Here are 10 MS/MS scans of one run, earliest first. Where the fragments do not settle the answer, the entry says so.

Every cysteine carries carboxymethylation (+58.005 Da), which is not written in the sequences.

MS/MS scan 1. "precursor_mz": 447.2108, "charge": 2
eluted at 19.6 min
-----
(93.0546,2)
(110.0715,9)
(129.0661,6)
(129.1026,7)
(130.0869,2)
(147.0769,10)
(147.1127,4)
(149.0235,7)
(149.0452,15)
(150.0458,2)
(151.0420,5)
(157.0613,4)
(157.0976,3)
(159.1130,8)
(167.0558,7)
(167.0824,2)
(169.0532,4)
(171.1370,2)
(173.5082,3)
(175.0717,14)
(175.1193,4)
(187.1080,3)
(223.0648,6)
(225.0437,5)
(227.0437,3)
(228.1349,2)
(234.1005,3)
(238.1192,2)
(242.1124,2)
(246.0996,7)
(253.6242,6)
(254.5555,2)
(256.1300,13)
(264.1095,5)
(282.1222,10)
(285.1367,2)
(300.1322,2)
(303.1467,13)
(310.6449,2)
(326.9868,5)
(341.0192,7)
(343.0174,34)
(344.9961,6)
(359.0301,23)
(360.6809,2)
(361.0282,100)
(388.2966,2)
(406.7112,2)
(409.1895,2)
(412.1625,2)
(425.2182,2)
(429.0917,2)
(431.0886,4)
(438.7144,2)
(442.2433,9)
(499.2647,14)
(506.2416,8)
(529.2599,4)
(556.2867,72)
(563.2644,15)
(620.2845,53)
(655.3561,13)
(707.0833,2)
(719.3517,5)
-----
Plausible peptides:
- SSVGGPSM(ox)R 90%
Chemical formula: C34H60N12O14S
Bond coverage: 6 of 8
Measured neutral mass: 892.407 Da
Ion assignments: 556.2867: y_6-CH4SO+ | 620.2845: y_6+ | 563.2644: y_5+ | 499.2647: y_5-CH4SO+ | 175.0717: b_2+ | 655.3561: y_7-CH4SO+ | 256.1300: b_3-H2O+ | 147.0769: a_2+ | 442.2433: y_4-CH4SO+ | 506.2416: y_4+ | 253.6242: y_4++ | 719.3517: y_7+ | 157.0613: b_2-H2O+ | 175.1193: y_1+ | 310.6449: y_6++ | 409.1895: y_3+ | 242.1124: int(GPS)

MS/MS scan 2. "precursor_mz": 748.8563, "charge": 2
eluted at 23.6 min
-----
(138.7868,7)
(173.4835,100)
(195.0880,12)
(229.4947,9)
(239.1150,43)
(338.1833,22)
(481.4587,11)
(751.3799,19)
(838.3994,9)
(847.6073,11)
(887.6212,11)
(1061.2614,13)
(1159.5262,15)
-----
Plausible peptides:
- THVASYSPAM(ox)TSTK 90%
Chemical formula: C63H101N17O23S
Bond coverage: 3 of 13
Measured neutral mass: 1495.698 Da
Ion assignments: 239.1150: b_2+ | 338.1833: b_3+ | 1159.5262: y_11+ | 838.3994: y_8+

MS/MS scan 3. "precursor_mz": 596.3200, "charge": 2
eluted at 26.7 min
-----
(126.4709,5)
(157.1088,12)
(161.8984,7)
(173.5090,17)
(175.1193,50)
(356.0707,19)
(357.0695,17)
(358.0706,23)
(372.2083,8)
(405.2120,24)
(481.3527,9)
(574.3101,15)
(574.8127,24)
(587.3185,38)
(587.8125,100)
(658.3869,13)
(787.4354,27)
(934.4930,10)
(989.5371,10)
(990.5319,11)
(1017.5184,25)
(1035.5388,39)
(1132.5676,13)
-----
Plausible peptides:
- RTISSLETER 90%
Chemical formula: C48H86N16O19
Bond coverage: 5 of 9
Measured neutral mass: 1190.625 Da
Ion assignments: 587.8125: precursor-NH3++ | 175.1193: y_1+ | 1035.5388: y_9+ | 587.3185: precursor-H2O++ | 787.4354: b_7+ | 1017.5184: b_9+ | 405.2120: y_3+ | 658.3869: b_6+ | 157.1088: y_1-H2O+ | 990.5319: a_9+ isotope | 934.4930: y_8+ | 989.5371: a_9+

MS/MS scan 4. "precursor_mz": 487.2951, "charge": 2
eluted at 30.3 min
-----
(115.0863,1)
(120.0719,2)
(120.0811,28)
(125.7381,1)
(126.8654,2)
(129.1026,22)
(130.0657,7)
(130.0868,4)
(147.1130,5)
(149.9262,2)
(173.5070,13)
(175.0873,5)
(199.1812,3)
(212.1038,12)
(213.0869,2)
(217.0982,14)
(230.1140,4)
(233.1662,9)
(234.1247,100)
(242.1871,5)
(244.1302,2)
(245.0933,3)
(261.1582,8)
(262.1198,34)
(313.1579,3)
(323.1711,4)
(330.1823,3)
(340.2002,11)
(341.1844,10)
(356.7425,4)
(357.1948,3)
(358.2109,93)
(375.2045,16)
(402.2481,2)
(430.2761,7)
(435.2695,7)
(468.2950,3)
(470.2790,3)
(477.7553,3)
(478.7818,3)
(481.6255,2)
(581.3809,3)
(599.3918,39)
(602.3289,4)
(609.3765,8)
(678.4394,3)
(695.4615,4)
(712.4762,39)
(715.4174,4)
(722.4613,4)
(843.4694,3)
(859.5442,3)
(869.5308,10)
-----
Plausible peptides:
- NFILKPNK 90%
Chemical formula: C46H76N12O11
Bond coverage: 6 of 7
Measured neutral mass: 972.576 Da
Ion assignments: 234.1247: a_2+ | 358.2109: y_3+ | 712.4762: y_6+ | 599.3918: y_5+ | 262.1198: b_2+ | 120.0811: immonium F | 129.1026: y_1-H2O+ | 375.2045: b_3+ | 212.1038: int(PN) | 340.2002: y_3-H2O+ | 341.1844: y_3-NH3+ | 261.1582: y_2+ | 430.2761: y_7++ | 147.1130: y_1+ | 242.1871: int(LK) | 356.7425: y_6++ | 130.0868: y_1-NH3+ | 245.0933: b_2-NH3+ | 357.1948: b_3-H2O+ | 468.2950: y_4-H2O+ | 478.7818: precursor-NH3++ | 859.5442: y_7+ | 470.2790: b_4-H2O+ | 244.1302: y_2-NH3+

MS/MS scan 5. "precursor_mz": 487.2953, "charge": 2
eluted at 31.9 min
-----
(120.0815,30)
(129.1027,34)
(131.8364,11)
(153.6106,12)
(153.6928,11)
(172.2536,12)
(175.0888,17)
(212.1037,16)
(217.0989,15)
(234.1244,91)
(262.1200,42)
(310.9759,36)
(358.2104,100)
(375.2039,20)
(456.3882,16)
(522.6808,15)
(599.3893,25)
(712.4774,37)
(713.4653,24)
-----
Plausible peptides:
- NFILKPNK 60%
Measured neutral mass: 972.576 Da
Ion assignments: 358.2104: y_3+ | 234.1244: a_2+ | 262.1200: b_2+ | 712.4774: y_6+ | 129.1027: y_1-H2O+ | 120.0815: immonium F | 599.3893: y_5+ | 375.2039: b_3+ | 212.1037: int(PN)

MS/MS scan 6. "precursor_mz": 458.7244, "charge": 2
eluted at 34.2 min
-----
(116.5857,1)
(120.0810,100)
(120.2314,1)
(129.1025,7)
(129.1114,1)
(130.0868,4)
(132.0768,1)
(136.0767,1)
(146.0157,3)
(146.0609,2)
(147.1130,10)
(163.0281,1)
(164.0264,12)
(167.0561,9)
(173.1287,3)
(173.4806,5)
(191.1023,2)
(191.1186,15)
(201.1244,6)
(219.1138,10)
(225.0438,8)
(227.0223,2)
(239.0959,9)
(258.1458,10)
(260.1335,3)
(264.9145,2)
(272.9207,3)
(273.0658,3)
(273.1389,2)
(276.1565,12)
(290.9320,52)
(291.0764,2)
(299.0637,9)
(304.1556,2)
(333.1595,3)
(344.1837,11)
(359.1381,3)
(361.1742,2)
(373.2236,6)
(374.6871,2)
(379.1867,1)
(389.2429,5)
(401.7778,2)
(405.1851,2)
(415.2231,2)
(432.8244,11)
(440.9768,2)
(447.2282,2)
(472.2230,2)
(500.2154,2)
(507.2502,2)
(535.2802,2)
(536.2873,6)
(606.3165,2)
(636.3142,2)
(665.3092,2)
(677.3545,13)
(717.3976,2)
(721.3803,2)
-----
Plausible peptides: unidentified
Measured neutral mass: 915.434 Da

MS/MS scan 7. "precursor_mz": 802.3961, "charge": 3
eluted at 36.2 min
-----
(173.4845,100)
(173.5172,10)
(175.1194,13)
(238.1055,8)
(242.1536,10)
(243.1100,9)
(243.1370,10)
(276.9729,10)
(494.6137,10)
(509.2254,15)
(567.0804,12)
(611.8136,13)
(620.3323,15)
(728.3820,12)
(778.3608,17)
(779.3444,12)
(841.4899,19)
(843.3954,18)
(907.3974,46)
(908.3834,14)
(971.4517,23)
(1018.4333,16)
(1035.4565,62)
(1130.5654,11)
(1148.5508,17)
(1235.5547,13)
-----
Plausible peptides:
- DKNKLEIQNSSIQEDM(ox)NNLR 90%
Chemical formula: C97H165N31O38S
Bond coverage: 8 of 19
Measured neutral mass: 2404.166 Da
Ion assignments: 1035.4565: y_8+ | 907.3974: y_7+ | 971.4517: y_8-CH4SO+ | 841.4899: b_7+ | 843.3954: y_7-CH4SO+ | 1148.5508: y_9+ | 778.3608: y_6+ | 1018.4333: y_8-NH3+ | 509.2254: y_8-H2O++ | 620.3323: b_11-H2O++ | 1235.5547: y_10+ | 175.1194: y_1+ | 728.3820: b_6+ | 243.1370: int(LE) | 243.1100: int(QN)

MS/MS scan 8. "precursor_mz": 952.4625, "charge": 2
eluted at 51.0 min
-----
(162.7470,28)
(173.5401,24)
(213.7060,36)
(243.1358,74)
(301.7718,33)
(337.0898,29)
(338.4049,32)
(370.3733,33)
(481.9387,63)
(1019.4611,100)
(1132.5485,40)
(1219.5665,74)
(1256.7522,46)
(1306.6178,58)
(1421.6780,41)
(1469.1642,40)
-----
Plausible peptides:
- LEIQNSSIQEDMNNLR 90%
Chemical formula: C77H130N24O30S
Bond coverage: 5 of 15
Measured neutral mass: 1902.910 Da
Ion assignments: 1019.4611: y_8+ | 243.1358: b_2+ | 1219.5665: y_10+ | 1306.6178: y_11+ | 1132.5485: y_9+

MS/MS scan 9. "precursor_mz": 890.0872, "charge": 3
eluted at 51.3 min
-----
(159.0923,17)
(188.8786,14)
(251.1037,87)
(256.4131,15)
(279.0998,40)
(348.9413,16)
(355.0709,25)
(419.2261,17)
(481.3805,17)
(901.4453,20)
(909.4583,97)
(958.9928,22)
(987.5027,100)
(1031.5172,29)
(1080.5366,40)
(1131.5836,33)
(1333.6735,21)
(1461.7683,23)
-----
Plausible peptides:
- DYETWGVGSNVQTSLINENREEK 90%
Chemical formula: C113H174N32O43
Bond coverage: 6 of 22
Measured neutral mass: 2667.240 Da
Ion assignments: 987.5027: y_18++ | 909.4583: y_16++ | 251.1037: a_2+ | 279.0998: b_2+ | 1080.5366: y_19++ | 1031.5172: y_8+ | 958.9928: y_17++ | 159.0923: immonium W

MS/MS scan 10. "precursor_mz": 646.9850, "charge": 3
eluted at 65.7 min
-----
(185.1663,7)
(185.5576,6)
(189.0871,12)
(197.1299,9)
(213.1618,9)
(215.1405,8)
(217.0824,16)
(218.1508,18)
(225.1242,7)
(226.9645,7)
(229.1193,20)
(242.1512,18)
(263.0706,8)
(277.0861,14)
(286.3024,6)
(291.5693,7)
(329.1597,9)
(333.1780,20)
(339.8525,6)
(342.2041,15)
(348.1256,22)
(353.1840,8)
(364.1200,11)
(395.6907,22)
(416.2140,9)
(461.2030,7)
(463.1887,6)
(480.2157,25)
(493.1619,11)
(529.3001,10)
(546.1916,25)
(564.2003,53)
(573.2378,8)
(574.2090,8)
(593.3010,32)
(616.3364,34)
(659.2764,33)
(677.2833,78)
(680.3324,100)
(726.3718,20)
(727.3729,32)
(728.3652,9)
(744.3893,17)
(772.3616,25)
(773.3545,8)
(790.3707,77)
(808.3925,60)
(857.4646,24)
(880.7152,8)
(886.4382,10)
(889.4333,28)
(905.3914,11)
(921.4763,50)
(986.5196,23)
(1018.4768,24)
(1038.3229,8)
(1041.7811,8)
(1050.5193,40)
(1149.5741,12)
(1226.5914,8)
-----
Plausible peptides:
- SEM(ox)EAILVELQSLM(ox)DAK 99%
Chemical formula: C81H139N19O31S2
Bond coverage: 14 of 16
Measured neutral mass: 1937.933 Da
Ion assignments: 680.3324: y_6+ | 677.2833: b_6+ | 790.3707: b_7+ | 808.3925: y_7+ | 564.2003: b_5+ | 921.4763: y_8+ | 1050.5193: y_9+ | 616.3364: y_6-CH4SO+ | 659.2764: b_6-H2O+ | 593.3010: y_5+ | 889.4333: b_8+ | 546.1916: b_5-H2O+ | 772.3616: b_7-H2O+ | 480.2157: y_4+ | 1018.4768: b_9+ | 986.5196: y_9-CH4SO+ | 348.1256: int(M(ox)EA) | 395.6907: y_7-H2O++ | 333.1780: y_3+ | 229.1193: int(VE) | 726.3718: b_7-CH4SO+ | 242.1512: int(LQ) | 218.1508: y_2+ | 744.3893: y_7-CH4SO+ | 217.0824: b_2+ | 342.2041: int(LVE) | 277.0861: int(EM(ox)) | 189.0871: a_2+ | 493.1619: b_4+ | 364.1200: b_3+ | 529.3001: y_5-CH4SO+ | 416.2140: y_4-CH4SO+ | 213.1618: int(LV) | 263.0706: int(M(ox)D) | 185.1663: int(LV-CO) | 463.1887: y_4-NH3+

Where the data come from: The biological material was derived from Mytilus edulis. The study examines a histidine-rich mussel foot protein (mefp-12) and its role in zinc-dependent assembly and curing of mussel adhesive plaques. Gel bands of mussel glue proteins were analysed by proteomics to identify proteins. For digestion, trypsin was used. Mass spectrometer used: Orbitrap Fusion.